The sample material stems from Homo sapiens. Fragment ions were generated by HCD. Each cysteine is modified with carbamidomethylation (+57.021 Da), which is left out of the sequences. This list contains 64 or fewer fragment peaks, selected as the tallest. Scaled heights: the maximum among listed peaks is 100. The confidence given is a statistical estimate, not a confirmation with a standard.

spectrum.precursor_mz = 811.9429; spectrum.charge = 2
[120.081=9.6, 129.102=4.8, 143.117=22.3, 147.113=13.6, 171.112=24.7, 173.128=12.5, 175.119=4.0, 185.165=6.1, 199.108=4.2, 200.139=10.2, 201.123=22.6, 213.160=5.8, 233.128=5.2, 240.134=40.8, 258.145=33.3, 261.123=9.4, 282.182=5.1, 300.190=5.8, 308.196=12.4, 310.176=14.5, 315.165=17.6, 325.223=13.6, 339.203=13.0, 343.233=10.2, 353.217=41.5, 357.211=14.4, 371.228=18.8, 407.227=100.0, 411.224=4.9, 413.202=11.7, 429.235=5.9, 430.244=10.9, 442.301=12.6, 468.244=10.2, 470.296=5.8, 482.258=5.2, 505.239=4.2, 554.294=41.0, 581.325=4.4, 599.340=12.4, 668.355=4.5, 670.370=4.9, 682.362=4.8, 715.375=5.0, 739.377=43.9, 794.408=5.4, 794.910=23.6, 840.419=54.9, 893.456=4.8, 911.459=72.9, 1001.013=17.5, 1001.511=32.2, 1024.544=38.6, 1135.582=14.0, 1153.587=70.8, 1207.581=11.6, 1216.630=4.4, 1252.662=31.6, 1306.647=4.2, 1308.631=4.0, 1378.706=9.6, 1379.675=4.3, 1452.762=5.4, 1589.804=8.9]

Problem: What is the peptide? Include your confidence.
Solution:
1) GISLVELATGQFPYK - 0.99

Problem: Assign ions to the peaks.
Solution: y1 = 147.113; y2 = 310.176; y3 = 407.227; y4 = 554.294; y5 = 682.362; y6 = 739.377; y7 = 840.419; y8 = 911.459; y9 = 1024.544; y10 = 1153.587; y11 = 1252.662; y13 = 1452.762; b2 = 171.112; b3 = 258.145; b4 = 371.228; b5 = 470.296; b6 = 599.340; y1-H2O = 129.102; y8-H2O = 893.456; y10-H2O = 1135.582; b3-H2O = 240.134; b4-H2O = 353.217; b6-H2O = 581.325; a2 = 143.117; a4 = 343.233; a5 = 442.301; internal IS-CO = 173.128; internal LV-CO = 185.165; internal IS = 201.123; internal LV = 213.160; internal PY-CO = 233.128; internal PY = 261.123; internal SLV-H2O = 282.182; internal SLV = 300.190; internal SLVE = 429.235; imm(F) = 120.081

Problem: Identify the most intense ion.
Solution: m/z: 407.227 | Ion: y3 | Description: the last 3 residues (PYK), charge 1+

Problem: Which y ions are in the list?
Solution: y1, y2, y3, y4, y5, y6, y7, y8, y9, y10, y11 and y13.